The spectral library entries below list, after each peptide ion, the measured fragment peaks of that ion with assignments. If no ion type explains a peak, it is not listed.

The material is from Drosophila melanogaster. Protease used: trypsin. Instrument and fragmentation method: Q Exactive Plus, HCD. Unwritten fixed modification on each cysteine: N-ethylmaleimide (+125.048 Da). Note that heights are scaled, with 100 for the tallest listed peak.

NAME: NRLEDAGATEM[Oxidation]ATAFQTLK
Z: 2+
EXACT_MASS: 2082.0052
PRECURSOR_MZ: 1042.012
1824.83 | 2 [b17 iso1] / 1823.83 | 2 [b17] / 1722.78 | 3 [b16] / 1594.72 | 7 [b15] / 1552.73 | 2 [y15-H2O] /
1456.72 | 10 [y14 iso1] / 1455.71 | 9 [y14] / 1447.65 | 4 [b14] / 1391.72 | 4 [y14-CH4SO] / 1384.67 | 3 [y13] /
1383.65 | 2 [b14-CH4SO] / 1376.62 | 2 [b13] / 1275.56 | 3 [b12] / 1204.53 | 2 [b11] / 1155.59 | 2 [y10] /
1057.49 | 3 [b10] / 1033.50 | 22 [precursor-NH3²⁺] / 1033.00 | 13 [precursor-H2O²⁺] / 1010.01 | 100 [precursor-CH4SO²⁺] / 1009.51 | 3 [y9-NH3] /
960.45 | 2 [b18-NH3²⁺] / 928.45 | 2 [b9] / 912.41 | 5 [b17²⁺] / 903.41 | 5 [b17-H2O²⁺] / 879.49 | 2 [y8] /
861.89 | 1 [b16²⁺] / 827.40 | 4 [b8] / 808.46 | 2 [y7] / 715.82 | 2 [b14-NH3²⁺] / 715.32 | 1 [b14-H2O²⁺] /
699.34 | 3 [b6] / 688.81 | 2 [b13²⁺] / 679.81 | 2 [b13-H2O²⁺] / 636.37 | 5 [y5] / 628.31 | 25 [b5] /
513.28 | 4 [b4] / 489.30 | 3 [y4] / 472.28 | 2 [y4-NH3] / 471.29 | 2 [y4-H2O] / 377.18 | 2 [internal-FQT] /
361.24 | 8 [y3] / 359.17 | 1 [internal-FQT-H2O] / 276.13 | 1 [internal-FQ] / 260.20 | 3 [y2] / 147.11 | 4 [y1]
//
How sure: near certain, 99%

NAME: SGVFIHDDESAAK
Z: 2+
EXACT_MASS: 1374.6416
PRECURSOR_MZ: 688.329
1229.54 | 13 [b12] / 1158.51 | 8 [b11] / 1140.50 | 8 [b11-H2O] / 1132.53 | 20 [y10] / 1087.47 | 4 [b10] /
1069.46 | 7 [b10-H2O] / 1000.44 | 11 [b9] / 985.46 | 32 [y9] / 872.38 | 100 [y8] / 871.39 | 7 [b8] /
854.37 | 5 [y8-H2O] / 756.37 | 4 [b7] / 735.32 | 36 [y7] / 644.81 | 8 [y12²⁺] / 641.35 | 9 [b6] /
620.29 | 11 [y6] / 616.30 | 13 [y11²⁺] / 613.35 | 5 [a6] / 566.77 | 52 [y10²⁺] / 505.26 | 11 [y5] /
504.28 | 14 [b5] / 493.23 | 20 [y9²⁺] / 476.29 | 12 [a5] / 436.69 | 29 [y8²⁺] / 391.20 | 41 [b4] /
376.22 | 9 [y4] / 363.20 | 17 [a4] / 289.19 | 5 [y3] / 244.13 | 52 [b3] / 218.15 | 16 [y2] /
147.11 | 29 [y1] / 130.09 | 14 [y1-NH3] / 129.10 | 30 [y1-H2O] / 120.08 | 18 [immonium F] / 110.07 | 12 [immonium H]
//
How sure: near certain, 99%

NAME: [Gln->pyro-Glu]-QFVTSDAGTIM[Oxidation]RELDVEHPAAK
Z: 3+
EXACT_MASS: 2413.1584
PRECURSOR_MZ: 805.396
1029.00 | 89 [y19²⁺] / 1020.00 | 13 [y19-H2O²⁺] / 997.01 | 13 [y19-CH4SO²⁺] / 978.48 | 100 [y18²⁺] / 969.48 | 15 [y18-H2O²⁺] /
946.48 | 21 [y18-CH4SO²⁺] / 934.96 | 66 [y17²⁺] / 926.46 | 8 [y17-H2O²⁺ iso1] / 925.96 | 5 [y17-H2O²⁺] / 902.97 | 10 [y17-CH4SO²⁺] /
877.45 | 61 [y16²⁺] / 866.44 | 19 [y8] / 845.45 | 9 [y16-CH4SO²⁺] / 841.93 | 65 [y15²⁺] / 832.93 | 5 [y15-H2O²⁺] /
813.42 | 17 [y14²⁺] / 809.93 | 10 [y15-CH4SO²⁺] / 799.39 | 9 [precursor-H2O³⁺] / 751.41 | 18 [y7] / 732.32 | 7 [b7] /
706.35 | 11 [y12²⁺] / 686.34 | 16 [y19³⁺] / 661.28 | 7 [b6] / 652.34 | 9 [y6] / 643.27 | 5 [b6-H2O] /
632.84 | 7 [y11²⁺] / 528.25 | 17 [b5-H2O] / 523.30 | 12 [y5] / 459.22 | 62 [b4] / 441.21 | 16 [b4-H2O] /
431.23 | 4 [a4] / 386.24 | 40 [y4] / 375.15 | 5 [internal-TSDA] / 358.18 | 37 [b3] / 330.18 | 22 [a3] /
304.11 | 15 [internal-TSD] / 286.10 | 7 [internal-TSD-H2O] / 259.11 | 7 [b2] / 231.11 | 6 [a2] / 230.11 | 6 [internal-AGT] /
215.14 | 4 [internal-TI] / 201.12 | 19 [y2-NH3] / 189.09 | 7 [internal-TS] / 171.08 | 9 [internal-TS-H2O]
//
How sure: near certain, 99%

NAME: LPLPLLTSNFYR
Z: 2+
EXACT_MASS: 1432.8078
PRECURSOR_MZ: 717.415
1320.73 | 3 [y11] / 1223.68 | 18 [y10] / 1110.59 | 100 [y9] / 1093.57 | 2 [y9-NH3] / 1079.61 | 9 [b10-NH3] /
1013.54 | 9 [y8] / 900.46 | 23 [y7] / 787.37 | 27 [y6] / 686.33 | 9 [y5] / 660.87 | 8 [y11²⁺] /
647.45 | 2 [b6] / 612.34 | 10 [y10²⁺] / 555.80 | 46 [y9²⁺] / 546.80 | 3 [y9-H2O²⁺] / 534.37 | 5 [b5] /
421.28 | 5 [b4] / 324.23 | 29 [b3] / 306.22 | 2 [b3-H2O] / 227.18 | 3 [internal-LL] / 215.14 | 9 [internal-LT] /
211.14 | 96 [b2] / 199.18 | 5 [internal-LL-CO] / 197.13 | 3 [internal-LT-H2O] / 187.14 | 3 [internal-LT-CO] / 183.15 | 49 [a2] /
175.12 | 12 [y1] / 136.08 | 17 [immonium Y] / 120.08 | 21 [immonium F]
//
How sure: near certain, 99%

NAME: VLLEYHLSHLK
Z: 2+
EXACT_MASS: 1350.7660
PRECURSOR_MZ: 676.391
1139.62 | 35 [y9] / 1026.54 | 27 [y8] / 1008.52 | 6 [y8-H2O] / 897.50 | 30 [y7] / 755.41 | 10 [b6] /
734.43 | 22 [y6] / 626.86 | 29 [y10²⁺] / 597.37 | 12 [y5] / 570.32 | 53 [y9²⁺] / 546.80 | 10 [b9²⁺] /
513.77 | 9 [y8²⁺] / 484.29 | 22 [y4] / 449.25 | 9 [y7²⁺] / 397.26 | 9 [y3] / 326.24 | 12 [b3] /
260.20 | 11 [y2] / 213.16 | 64 [b2] / 185.17 | 62 [a2] / 147.11 | 30 [y1] / 136.08 | 48 [immonium Y] /
130.09 | 14 [y1-NH3] / 129.10 | 100 [y1-H2O] / 110.07 | 27 [immonium H] / 102.06 | 10 [immonium E]
//
How sure: near certain, 99%

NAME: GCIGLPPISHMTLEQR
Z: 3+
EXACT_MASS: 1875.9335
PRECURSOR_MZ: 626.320
1308.67 | 2 [y11] / 1211.62 | 6 [y10] / 1114.57 | 1 [y9] / 1001.48 | 4 [y8] / 914.45 | 3 [y7] /
796.43 | 5 [y14²⁺] / 777.39 | 3 [y6] / 739.89 | 9 [y13²⁺] / 711.38 | 3 [y12²⁺] / 654.84 | 100 [y11²⁺] /
646.34 | 2 [y11-H2O²⁺ iso1] / 645.83 | 2 [y11-H2O²⁺] / 606.31 | 10 [y10²⁺] / 569.28 | 2 [b5] / 541.28 | 4 [a5] /
501.25 | 1 [y8²⁺] / 456.19 | 5 [b4] / 428.20 | 2 [a4] / 399.17 | 1 [b3] / 308.20 | 2 [internal-LPP] /
303.18 | 5 [y2] / 286.09 | 18 [b2] / 268.17 | 1 [internal-GLP] / 258.09 | 15 [a2] / 175.12 | 3 [y1]
//
How sure: near certain, 99%